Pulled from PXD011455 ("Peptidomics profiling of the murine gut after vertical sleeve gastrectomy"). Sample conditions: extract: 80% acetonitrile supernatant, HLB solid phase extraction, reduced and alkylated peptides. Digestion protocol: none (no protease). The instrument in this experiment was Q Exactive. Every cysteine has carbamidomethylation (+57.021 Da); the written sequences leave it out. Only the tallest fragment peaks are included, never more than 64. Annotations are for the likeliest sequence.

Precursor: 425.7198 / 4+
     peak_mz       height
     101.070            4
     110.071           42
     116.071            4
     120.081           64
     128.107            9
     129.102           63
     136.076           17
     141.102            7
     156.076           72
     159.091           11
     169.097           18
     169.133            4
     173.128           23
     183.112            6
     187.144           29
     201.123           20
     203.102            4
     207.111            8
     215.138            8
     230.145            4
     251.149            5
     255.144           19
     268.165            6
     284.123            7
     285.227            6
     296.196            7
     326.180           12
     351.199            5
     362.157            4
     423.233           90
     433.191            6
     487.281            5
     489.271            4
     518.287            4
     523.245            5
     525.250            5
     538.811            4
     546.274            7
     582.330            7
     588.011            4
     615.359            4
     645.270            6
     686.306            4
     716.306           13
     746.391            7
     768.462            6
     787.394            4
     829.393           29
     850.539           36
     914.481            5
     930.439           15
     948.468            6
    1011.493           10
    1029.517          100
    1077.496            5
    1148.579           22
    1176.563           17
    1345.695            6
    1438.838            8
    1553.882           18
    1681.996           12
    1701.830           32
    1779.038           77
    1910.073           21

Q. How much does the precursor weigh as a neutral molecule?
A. Taking the proton mass 1.00728 off the m/z and then multiplying by 4 gives 1698.850 Da.

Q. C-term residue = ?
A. H = histidine.

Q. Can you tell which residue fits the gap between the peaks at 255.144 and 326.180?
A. The separation is 71.036, consistent with alanine (A) at residue mass 71.037.

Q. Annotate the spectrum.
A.
- 156.076: y1+ +H
- 255.144: y2+ +V
- 326.180: y3+ +A
- 423.233: y4+ +P
- 201.123: b2+ +VT
- 746.391: b7+
- 914.481: b9+ +PA
- 183.112: b2-H2O+
- 296.196: b3-H2O+
- 1011.493: b10-H2O+
- 173.128: a2+
- 141.102: internal-PA-CO
- 169.097: internal-PA
- 187.144: internal-TL-CO
- 215.138: internal-TL
- 268.165: internal-PAV
- 284.123: internal-PAD
- 362.157: internal-SHH
- 433.191: internal-ASHH
- 110.071: immonium H
- 120.081: immonium F

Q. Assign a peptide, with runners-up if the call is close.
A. VTLASHHPADFTPAVH
Est. probability: 99%